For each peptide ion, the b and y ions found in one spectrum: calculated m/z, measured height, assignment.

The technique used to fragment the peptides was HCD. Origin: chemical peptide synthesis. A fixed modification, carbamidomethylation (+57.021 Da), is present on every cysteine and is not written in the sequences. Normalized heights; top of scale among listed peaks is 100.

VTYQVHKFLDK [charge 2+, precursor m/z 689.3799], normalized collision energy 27
147.113	33	y1
201.123	26	b2
262.140	34	y2
375.224	15	y3
492.245	22	b4
507.790	6	y8^2+
522.292	30	y4
558.814	4	b9^2+
589.322	100	y9^2+
591.314	13	b5
616.327	41	b10^2+
639.846	81	y10^2+
650.387	26	y5
728.373	14	b6
787.446	69	y6
856.468	17	b7
886.515	44	y7
1003.536	16	b8
1014.573	29	y8
1116.620	24	b9
1177.636	28	y9
1231.647	17	b10

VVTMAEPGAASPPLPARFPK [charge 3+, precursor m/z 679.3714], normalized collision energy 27
199.144	31	b2
244.166	4	y2
300.192	16	b3
358.216	2	y6^2+
431.232	2	b4
502.269	3	b5
511.811	20	y9^2+
555.327	4	y10^2+
590.846	3	y11^2+
626.364	1	y12^2+
631.312	3	b6
654.875	3	y13^2+
703.401	100	y14^2+
715.425	11	y6
767.922	19	y15^2+
803.441	44	y16^2+
868.961	19	y17^2+
919.485	90	y18^2+
925.562	6	y8
969.019	4	y19^2+
1022.615	21	y9
1109.647	6	y10
1180.684	3	y11
1405.795	5	y14

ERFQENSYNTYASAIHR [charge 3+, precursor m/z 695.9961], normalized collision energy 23
175.119	6	y1
292.169	4	y5^2+
312.178	6	y2
327.688	2	y6^2+
409.219	7	y7^2+
425.262	7	y3
459.743	5	y8^2+
496.299	7	y4
516.765	5	y9^2+
561.278	2	b4
583.331	28	y5
584.755	6	b9^2+
598.296	2	y10^2+
635.278	25	b10^2+
641.812	2	y11^2+
654.368	46	y6
690.321	100	b5
716.810	5	b11^2+
752.329	5	b12^2+
804.363	2	b6
817.432	22	y7
891.396	8	b7
918.479	10	y8
956.435	6	b16^2+
1032.522	11	y9
1054.459	9	b8
1168.502	5	b9
1269.549	3	b10

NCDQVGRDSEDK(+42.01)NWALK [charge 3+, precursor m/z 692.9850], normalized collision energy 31
147.113	18	y1
260.197	18	y2
275.081	25	b2
331.234	14	y3
390.108	9	b3
458.748	1	y7^2+
517.313	8	y4
518.166	6	b4
617.235	1	b5
631.356	13	y5
702.349	2	y11^2+
723.799	3	b12^2+
730.860	88	y12^2+
780.394	49	y13^2+
801.462	18	y6
844.424	47	y14^2+
901.937	100	y15^2+
916.489	12	y7
945.384	1	b8
981.952	18	y16^2+
1045.531	4	y8
1132.563	5	y9
1247.590	4	y10
1276.486	1	b11

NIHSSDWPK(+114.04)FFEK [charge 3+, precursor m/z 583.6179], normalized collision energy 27
147.113	16	y1
228.134	8	b2
276.155	8	y2
365.193	9	b3
420.685	3	b7^2+
423.224	9	y3
452.225	6	b4
455.245	100	y6^2+
548.285	18	y7^2+
570.292	24	y4
654.284	62	b6
761.360	22	y11^2+
812.430	28	y5
817.902	7	y12^2+
840.363	38	b7
909.483	61	y6

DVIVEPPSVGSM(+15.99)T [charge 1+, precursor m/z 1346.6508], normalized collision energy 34
215.103	8	b2
267.101	3	y2
328.187	18	b3
354.133	2	y3
411.154	3	y4
427.255	7	b4
510.223	4	y5
556.298	2	b5
597.255	2	y6
694.308	11	y7
791.360	100	y8
936.504	2	b9

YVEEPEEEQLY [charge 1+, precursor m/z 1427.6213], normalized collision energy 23
423.224	1	y3
521.224	4	b4
618.277	2	b5
681.309	1	y5
747.320	11	b6
876.362	22	b7
907.404	81	y7
1005.405	36	b8
1036.447	15	y8
1133.463	54	b9
1165.490	11	y9
1246.547	100	b10

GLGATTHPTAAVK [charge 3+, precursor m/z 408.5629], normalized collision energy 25
147.113	7	y1
171.113	15	b2
228.134	3	b3
246.181	2	y2
293.682	2	y6^2+
362.211	6	y7^2+
412.735	4	y8^2+
463.259	11	y9^2+
489.303	1	y5
498.777	6	y10^2+
527.288	100	y11^2+
586.356	20	y6
723.415	5	y7
824.462	2	y8
907.463	4	b10

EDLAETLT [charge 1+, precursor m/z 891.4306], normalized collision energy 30
233.150	12	y2
245.077	59	b2
358.161	100	b3
429.198	50	b4
558.241	15	b5
659.288	30	b6

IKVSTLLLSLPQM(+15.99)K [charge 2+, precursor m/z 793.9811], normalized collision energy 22
147.113	4	y1
242.186	20	b2
294.148	5	y2
341.255	19	b3
519.260	100	y4
529.334	6	b5
632.344	24	y5
642.419	28	b6
719.376	61	y6
720.928	6	b13^2+
737.439	5	y13^2+
755.503	35	b7
832.460	46	y7
868.587	54	b8
945.544	31	y8
955.619	19	b9
1058.628	15	y9
1068.703	66	b10
1159.676	6	y10
1246.708	23	y11
1345.776	39	y12

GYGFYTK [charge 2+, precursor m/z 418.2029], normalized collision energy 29
147.113	13	y1
221.092	15	b2
248.160	35	y2
278.114	3	b3
389.692	2	y6^2+
411.224	20	y3
558.292	9	y4
615.314	100	y5

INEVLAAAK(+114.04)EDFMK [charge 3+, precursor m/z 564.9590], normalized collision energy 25
147.113	30	y1
228.134	28	b2
357.177	18	b3
456.245	16	b4
491.737	21	y7^2+
562.774	28	y9^2+
569.329	10	b5
619.316	62	y10^2+
640.366	13	b6
668.850	30	y11^2+
669.291	25	y5
708.362	35	b12^2+
733.371	79	y12^2+
790.393	100	y13^2+
911.429	15	y6
982.466	34	y7
1053.503	29	y8
1124.541	28	y9
1237.625	13	y10

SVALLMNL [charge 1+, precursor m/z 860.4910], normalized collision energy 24
246.145	10	y2
258.145	17	b3
371.229	68	b4
377.185	15	y3
484.313	100	b5
490.269	34	y4
603.353	18	y5
615.353	57	b6
674.391	20	y6
729.396	31	b7